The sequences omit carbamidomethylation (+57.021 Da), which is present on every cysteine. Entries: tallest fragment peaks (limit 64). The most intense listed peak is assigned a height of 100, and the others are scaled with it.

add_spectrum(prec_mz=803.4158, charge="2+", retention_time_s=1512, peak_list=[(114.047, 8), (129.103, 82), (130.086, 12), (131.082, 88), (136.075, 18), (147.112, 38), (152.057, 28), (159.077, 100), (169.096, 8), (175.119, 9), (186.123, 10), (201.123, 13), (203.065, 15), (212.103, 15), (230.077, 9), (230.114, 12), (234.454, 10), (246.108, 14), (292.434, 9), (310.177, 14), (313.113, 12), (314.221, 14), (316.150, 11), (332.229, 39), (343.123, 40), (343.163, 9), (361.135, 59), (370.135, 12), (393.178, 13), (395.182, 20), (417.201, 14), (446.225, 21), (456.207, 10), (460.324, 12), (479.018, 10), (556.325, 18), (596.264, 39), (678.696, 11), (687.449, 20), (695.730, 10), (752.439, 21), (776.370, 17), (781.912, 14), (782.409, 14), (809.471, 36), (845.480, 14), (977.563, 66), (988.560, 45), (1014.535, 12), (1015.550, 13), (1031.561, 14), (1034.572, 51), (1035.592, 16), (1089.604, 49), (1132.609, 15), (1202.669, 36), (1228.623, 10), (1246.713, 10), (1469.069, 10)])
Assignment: SASDLTWDNLK[Carbamyl]GKK (0.95)
PTMs: carbamylation on K11
Chemical formula: C69H112N20O24
Calculated monoisotopic mass: 1604.8158 Da
Precursor error: +0.8 ppm
Bonds covered: 8 of 13
From protein: Serotransferrin (TF, P02787)
Position in protein: 454-467
Measured neutral mass: 1604.817 Da
Order not fixed by the main ion series: S1-A2, D8-K11, G12-K13
Peak assignments:
y1-18: 129.10
y1-17: 130.09
a2: 131.08
y1: 147.11
b2: 159.08
b3: 246.11
y3-18: 314.22
SDL internal: 316.15
y3: 332.23
b4-18: 343.12
DNL internal: 343.16
b4: 361.14
SDLT internal: 417.20
b5-18: 456.21
y7: 845.48
y8-17: 1014.54
y8: 1031.56
y9: 1132.61

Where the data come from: Organism(s): Homo sapiens. Sample conditions: material: lung tissue; clinical group: adjacent non-tumor lung; method: label-free LC-MS/MS, Q Exactive, basic reversed-phase fractionation; fraction: bRPLC fraction 05. The proteins underwent trypsin digestion. Fragmented using HCD.